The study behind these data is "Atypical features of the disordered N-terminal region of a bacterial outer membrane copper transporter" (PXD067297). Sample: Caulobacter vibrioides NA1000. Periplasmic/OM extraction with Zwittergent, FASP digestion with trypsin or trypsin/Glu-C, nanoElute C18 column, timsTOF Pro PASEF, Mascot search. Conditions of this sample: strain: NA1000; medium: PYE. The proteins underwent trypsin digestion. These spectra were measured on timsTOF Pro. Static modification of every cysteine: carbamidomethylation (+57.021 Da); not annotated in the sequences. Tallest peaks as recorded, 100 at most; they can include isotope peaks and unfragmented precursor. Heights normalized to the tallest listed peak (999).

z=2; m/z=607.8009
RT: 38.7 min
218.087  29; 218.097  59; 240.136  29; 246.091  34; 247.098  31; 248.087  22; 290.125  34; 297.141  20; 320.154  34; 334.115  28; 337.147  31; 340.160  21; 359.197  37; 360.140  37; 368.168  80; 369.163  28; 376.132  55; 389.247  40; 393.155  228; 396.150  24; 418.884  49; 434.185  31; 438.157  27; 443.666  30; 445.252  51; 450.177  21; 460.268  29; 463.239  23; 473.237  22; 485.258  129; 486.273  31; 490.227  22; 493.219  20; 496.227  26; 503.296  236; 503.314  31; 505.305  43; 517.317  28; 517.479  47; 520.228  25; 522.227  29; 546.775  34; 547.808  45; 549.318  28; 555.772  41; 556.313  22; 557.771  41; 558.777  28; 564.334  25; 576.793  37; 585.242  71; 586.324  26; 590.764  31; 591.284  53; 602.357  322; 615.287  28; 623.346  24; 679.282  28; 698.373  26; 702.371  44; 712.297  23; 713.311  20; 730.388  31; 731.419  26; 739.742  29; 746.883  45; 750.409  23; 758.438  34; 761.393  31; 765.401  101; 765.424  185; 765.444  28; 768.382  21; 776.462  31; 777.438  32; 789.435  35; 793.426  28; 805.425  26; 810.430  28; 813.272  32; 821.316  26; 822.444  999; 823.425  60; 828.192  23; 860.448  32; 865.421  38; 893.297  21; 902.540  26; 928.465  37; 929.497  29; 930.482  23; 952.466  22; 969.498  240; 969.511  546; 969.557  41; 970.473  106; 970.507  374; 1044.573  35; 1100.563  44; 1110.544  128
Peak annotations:
  389.25 y3
  503.30 y4
  602.36 y5
  765.42 y6
  822.44 y7
  969.51 y8
  485.26 y8++
  1100.56 y9
  246.09 b2
  393.16 b3
  450.18 b4
  712.30 b6
  486.27 y4-NH3
  805.43 y7-NH3
  952.47 y8-NH3
  376.13 b3-NH3
  218.10 a2
  970.51 y8 M+1
Top candidate: NMFGYVNTLR
Match confidence: very high, 99%
Alternatives: none found
Molecular formula: C54H83N15O15S | Mass error: -3.4 ppm | Matched intensity: 52% | Backbone bonds with an ion: 7 of 9 | Protein's organism: Caulobacter vibrioides | Measured neutral mass: 1213.587 Da | Residues the ladder does not order: T8-R10